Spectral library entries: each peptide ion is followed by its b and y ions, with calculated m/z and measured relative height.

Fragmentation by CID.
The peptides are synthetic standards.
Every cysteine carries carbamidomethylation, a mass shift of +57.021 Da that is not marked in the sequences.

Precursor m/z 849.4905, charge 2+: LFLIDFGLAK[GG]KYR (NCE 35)
<peaks>
261.160 (190) (b2),
338.182 (170) (y2),
374.244 (260) (b3),
446.772 (30) (y6++),
466.277 (270) (y3),
475.283 (30) (y7++),
487.328 (50) (b4),
548.817 (410) (y8++),
602.355 (150) (b5),
606.330 (230) (y9++),
662.872 (500) (y10++),
680.903 (30) (b11++),
708.415 (380) (y4),
719.414 (879) (y11++),
749.423 (50) (b6),
762.435 (70) (b12++),
779.452 (539) (y5),
792.948 (490) (y12++),
806.445 (170) (b7),
892.536 (250) (y6),
919.529 (60) (b8),
949.558 (899) (y7),
990.566 (50) (b9),
1096.626 (999) (y8),
1211.653 (999) (y9),
1232.704 (100) (b10),
1324.737 (270) (y10),
1360.799 (50) (b11),
1437.821 (120) (y11),
1523.862 (70) (b12)
</peaks>

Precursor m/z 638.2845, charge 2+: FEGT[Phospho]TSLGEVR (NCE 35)
<peaks>
274.187 (320) (y2),
277.118 (380) (b2),
287.171 (60) (y5++),
330.687 (20) (y6++),
334.140 (100) (b3),
381.211 (60) (y7++),
403.230 (100) (y3),
460.251 (679) (y4),
471.718 (60) (y8++),
500.229 (190) (y9++),
515.154 (140) (b4),
564.750 (120) (y10++),
573.336 (539) (y5),
616.201 (999) (b5),
660.367 (689) (y6),
703.233 (40) (b6),
761.415 (460) (y7),
816.318 (200) (b7),
873.339 (40) (b8),
942.429 (30) (y8),
999.451 (529) (y9),
1002.382 (50) (b9),
1101.450 (60) (b10),
1128.493 (100) (y10)
</peaks>

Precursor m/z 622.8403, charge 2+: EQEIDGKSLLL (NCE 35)
<peaks>
245.186 (220) (y2),
258.108 (50) (b2),
358.270 (50) (y3),
387.151 (50) (b3),
429.768 (10) (y8++),
444.209 (10) (b8++),
445.302 (60) (y4),
494.290 (20) (y9++),
500.235 (150) (b4),
557.293 (999) (b10++),
558.319 (240) (y10++),
573.397 (50) (y5),
615.262 (50) (b5),
630.419 (260) (y6),
672.284 (50) (b6),
745.445 (679) (y7),
800.378 (50) (b7),
858.529 (190) (y8),
887.411 (20) (b8),
987.572 (200) (y9),
1000.495 (210) (b9),
1113.579 (90) (b10)
</peaks>

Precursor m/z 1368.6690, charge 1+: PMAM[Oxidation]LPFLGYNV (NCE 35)
<peaks>
447.173 (40) (b4),
560.257 (180) (b5),
565.298 (60) (y5),
657.310 (50) (b6),
804.378 (240) (b7),
809.419 (999) (y7),
917.462 (549) (b8),
922.503 (210) (y8),
974.484 (290) (b9),
1069.539 (40) (y9),
1137.547 (569) (b10),
1140.576 (110) (y10),
1251.590 (430) (b11)
</peaks>

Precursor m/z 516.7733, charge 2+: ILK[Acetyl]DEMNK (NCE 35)
<peaks>
227.175 (190) (b2),
261.156 (50) (y2),
392.196 (50) (y3),
397.281 (260) (b3),
403.689 (170) (y6++),
460.231 (210) (y7++),
521.239 (10) (y4),
636.266 (380) (y5),
641.350 (40) (b5),
772.391 (70) (b6),
806.371 (999) (y6),
886.434 (50) (b7),
919.455 (100) (y7)
</peaks>

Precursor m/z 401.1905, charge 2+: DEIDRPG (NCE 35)
<peaks>
173.092 (60) (y2),
245.077 (699) (b2),
279.156 (20) (y5++),
329.193 (40) (y3),
358.161 (210) (b3),
444.220 (599) (y4),
473.188 (30) (b4),
557.304 (999) (y5),
629.289 (70) (b5)
</peaks>